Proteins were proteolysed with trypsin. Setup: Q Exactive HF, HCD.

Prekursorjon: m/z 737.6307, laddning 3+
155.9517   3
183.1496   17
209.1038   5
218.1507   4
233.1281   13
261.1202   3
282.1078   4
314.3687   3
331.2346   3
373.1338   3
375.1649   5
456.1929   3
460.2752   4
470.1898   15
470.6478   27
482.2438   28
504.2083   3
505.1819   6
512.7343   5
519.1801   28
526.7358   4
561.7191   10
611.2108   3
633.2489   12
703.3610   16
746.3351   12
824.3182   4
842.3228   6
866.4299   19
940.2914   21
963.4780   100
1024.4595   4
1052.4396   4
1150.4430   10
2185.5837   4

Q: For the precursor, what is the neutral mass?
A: 2209.870 Da, where the mass equals 3 times (m/z − 1.00728).

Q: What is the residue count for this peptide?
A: 18 residues long.

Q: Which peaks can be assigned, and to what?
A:
b2: 209.1038
y2: 218.1507
y3: 331.2346
int NEE: 373.1338
int PYN: 375.1649
y4: 460.2752
b8-H3PO4^2: 470.6478
y8^2: 482.2438
int PYNE: 504.2083
b9-H3PO4^2: 519.1801
int PYNEE: 633.2489
y6: 703.3610
int PYNEEI: 746.3351
y7: 866.4299
b8-H3PO4: 940.2914
y8: 963.4780
b10-H3PO4: 1150.4430

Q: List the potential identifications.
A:
- AHS[+79.9663]HDQDS[+79.9663]PLPYNEEIAK [0.99]

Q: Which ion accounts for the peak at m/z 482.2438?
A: mz=482.2438; ion=y8^2; description=the last 8 residues (PYNEEIAK), charge 2+

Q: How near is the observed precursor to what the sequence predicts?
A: Since the calculated m/z is 737.6312, the error works out to -0.7 ppm.

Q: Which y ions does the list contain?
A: y2, y3, y4, y6, y7 and y8.

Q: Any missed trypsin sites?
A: Zero.